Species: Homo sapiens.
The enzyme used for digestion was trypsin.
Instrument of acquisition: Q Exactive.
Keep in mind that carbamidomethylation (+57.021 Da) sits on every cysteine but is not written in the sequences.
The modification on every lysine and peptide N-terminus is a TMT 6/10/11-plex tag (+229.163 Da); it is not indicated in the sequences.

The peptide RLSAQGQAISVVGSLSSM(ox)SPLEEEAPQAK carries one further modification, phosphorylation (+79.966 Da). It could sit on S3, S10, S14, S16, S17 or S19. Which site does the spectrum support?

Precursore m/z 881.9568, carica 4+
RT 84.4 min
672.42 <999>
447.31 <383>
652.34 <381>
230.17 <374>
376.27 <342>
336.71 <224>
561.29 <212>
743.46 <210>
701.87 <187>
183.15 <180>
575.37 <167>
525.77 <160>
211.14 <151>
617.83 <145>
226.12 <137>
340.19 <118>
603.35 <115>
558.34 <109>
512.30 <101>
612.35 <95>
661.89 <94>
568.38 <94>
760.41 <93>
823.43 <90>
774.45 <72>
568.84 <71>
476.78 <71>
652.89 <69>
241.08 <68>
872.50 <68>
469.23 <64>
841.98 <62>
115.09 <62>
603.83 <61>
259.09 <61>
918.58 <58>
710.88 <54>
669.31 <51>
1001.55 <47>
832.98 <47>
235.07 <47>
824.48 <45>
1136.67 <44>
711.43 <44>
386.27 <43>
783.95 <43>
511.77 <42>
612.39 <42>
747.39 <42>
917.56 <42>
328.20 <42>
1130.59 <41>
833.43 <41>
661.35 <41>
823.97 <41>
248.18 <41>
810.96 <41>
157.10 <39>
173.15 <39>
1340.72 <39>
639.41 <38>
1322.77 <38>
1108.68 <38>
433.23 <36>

Agreement with b7(2+) at 525.77, b8(2+) at 561.29 and b9(2+) at 617.83 is found for S3 but not for S10. ion(s): b7(2+) at 525.77, b8(2+) at 561.29 and b9(2+) at 617.83 | fits: S3 | does not fit: S14. Modification at S3 explains b7(2+) at 525.77, b8(2+) at 561.29 and b9(2+) at 617.83; modification at S16 does not. S3 is the modified position, so the peptide reads RLS(ph)AQGQAISVVGSLSSM(ox)SPLEEEAPQAK.

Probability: 99%
Ions assigned: 157.10 -> int. VG, 183.15 -> int. PL-CO, 211.14 -> int. PL, 226.12 -> int. PQ, 230.17 -> cleaved tag, 235.07 -> int. SM(ox), 241.08 -> int. EE-H2O, 259.09 -> int. EE, 328.20 -> y4-NH3(2+), 336.71 -> y4(2+), 340.19 -> int. PLE, 376.27 -> y1, 386.27 -> b1, 433.23 -> b5(2+), 447.31 -> y2, 469.23 -> int. PLEE, 476.78 -> b7-H3PO4(2+), 512.30 -> b8-H3PO4(2+), 525.77 -> b7(2+), 558.34 -> y3-NH3, 561.29 -> b8(2+), 568.38 -> b3-H3PO4, 568.84 -> b9-H3PO4(2+), 575.37 -> y3, 612.35 -> b10-H3PO4(2+), 617.83 -> b9(2+), 639.41 -> b4-H3PO4, 652.34 -> b10-H2O(2+), 661.35 -> b10(2+), 661.89 -> b11-H3PO4(2+), 669.31 -> int. PLEEEA, 672.42 -> y4, 701.87 -> b11-H2O(2+), 710.88 -> b11(2+), 711.43 -> b12-H3PO4(2+), 743.46 -> y5, 760.41 -> b12(2+), 823.43 -> b14-H2O(2+), 872.50 -> y6, 1001.55 -> y7, 1130.59 -> y8, 1136.67 -> b9-H3PO4, 1322.77 -> b11-H3PO4, 1340.72 -> y10